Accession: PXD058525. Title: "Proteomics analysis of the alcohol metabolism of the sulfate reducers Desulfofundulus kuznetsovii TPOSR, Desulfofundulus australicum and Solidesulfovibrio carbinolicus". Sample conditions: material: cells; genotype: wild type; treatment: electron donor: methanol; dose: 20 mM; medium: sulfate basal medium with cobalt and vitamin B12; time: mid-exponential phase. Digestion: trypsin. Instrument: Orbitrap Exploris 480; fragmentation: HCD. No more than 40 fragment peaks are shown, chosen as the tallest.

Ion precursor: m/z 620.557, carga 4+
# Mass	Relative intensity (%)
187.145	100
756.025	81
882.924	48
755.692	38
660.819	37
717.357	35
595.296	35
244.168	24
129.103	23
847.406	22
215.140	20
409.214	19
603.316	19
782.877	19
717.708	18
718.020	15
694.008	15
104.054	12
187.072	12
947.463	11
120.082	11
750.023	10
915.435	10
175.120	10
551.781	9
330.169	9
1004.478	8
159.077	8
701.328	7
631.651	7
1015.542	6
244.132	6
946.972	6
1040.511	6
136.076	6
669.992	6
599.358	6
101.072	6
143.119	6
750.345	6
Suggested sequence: TLDAADKAEMLMSGIDVEERER
Est. probability: 99%
Elemental formula: C101H171N29O39S2
Calculated mass: 2478.1730 Da
Explained intensity: 75%
Neutral mass: 2478.199 Da
Marked peaks: 175.120 (y1), 409.214 (y6^2+), 551.781 (y9^2+), 595.296 (y10^2+), 660.819 (y11^2+), 717.357 (y12^2+), 782.877 (y13^2+), 847.406 (y14^2+), 882.924 (y15^2+), 946.972 (y16^2+), 631.651 (y16^3+), 1004.478 (y17^2+), 669.992 (y17^3+), 755.692 (y20^3+), 215.140 (b2), 330.169 (b3), 915.435 (b9), 701.328 (y5-NH3), 187.145 (a2), 159.077 (int(DA-CO)), 187.072 (int(DA)), 244.132 (int(DK)), 104.054 (M immonium), 756.025 (y20^3+ iso1)